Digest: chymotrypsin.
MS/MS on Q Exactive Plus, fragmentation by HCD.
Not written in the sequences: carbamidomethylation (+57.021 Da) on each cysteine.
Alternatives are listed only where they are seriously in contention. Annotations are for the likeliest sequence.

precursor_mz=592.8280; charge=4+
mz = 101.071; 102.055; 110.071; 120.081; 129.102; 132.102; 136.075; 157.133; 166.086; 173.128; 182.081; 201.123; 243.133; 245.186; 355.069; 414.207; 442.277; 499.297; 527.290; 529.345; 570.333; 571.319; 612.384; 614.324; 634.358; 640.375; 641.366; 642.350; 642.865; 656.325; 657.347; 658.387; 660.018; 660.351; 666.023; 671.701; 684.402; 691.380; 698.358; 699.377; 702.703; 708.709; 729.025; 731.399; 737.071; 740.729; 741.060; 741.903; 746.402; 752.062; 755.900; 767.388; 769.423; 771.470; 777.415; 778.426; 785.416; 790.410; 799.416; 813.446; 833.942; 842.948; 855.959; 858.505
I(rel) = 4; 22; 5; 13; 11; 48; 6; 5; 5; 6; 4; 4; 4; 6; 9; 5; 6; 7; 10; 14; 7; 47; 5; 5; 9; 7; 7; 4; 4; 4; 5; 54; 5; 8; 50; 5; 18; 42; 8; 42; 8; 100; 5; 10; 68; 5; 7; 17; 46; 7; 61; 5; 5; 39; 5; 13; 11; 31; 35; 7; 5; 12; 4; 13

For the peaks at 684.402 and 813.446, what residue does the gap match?
A gap of 129.044 fits glutamate (E), residue mass 129.043.

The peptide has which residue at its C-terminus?
Residue: leucine or isoleucine (L/I).

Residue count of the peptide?
Residues: 21.

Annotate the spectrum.
101.071 imm. Q | 102.055 imm. E | 132.102 y1+ | 173.128 internal SL-CO | 201.123 internal SL | 243.133 internal IE | 245.186 y2+ | 414.207 internal ERQ | 442.277 b4+ | 527.290 internal LERQ | 529.345 y4+ | 570.333 b10++ | 571.319 b5+ | 634.358 b12++ | 640.375 y5-H2O+ | 641.366 y5-NH3+ | 658.387 y5+ | 666.023 b18+++ | 684.402 b6+ | 691.380 b13++ | 708.709 b19+++ | 746.402 b20+++ | 755.900 b14++ | 769.423 y14-H2O++ | 771.470 y6+ | 778.426 y14++ | 790.410 b15-H2O++ | 799.416 b15++ | 813.446 b7+ | 833.942 y15-H2O++ | 842.948 y15++ | 855.959 b16++ | 858.505 y7+

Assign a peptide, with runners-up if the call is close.
ARTIEIEGLRGANESLERQIL (0.99)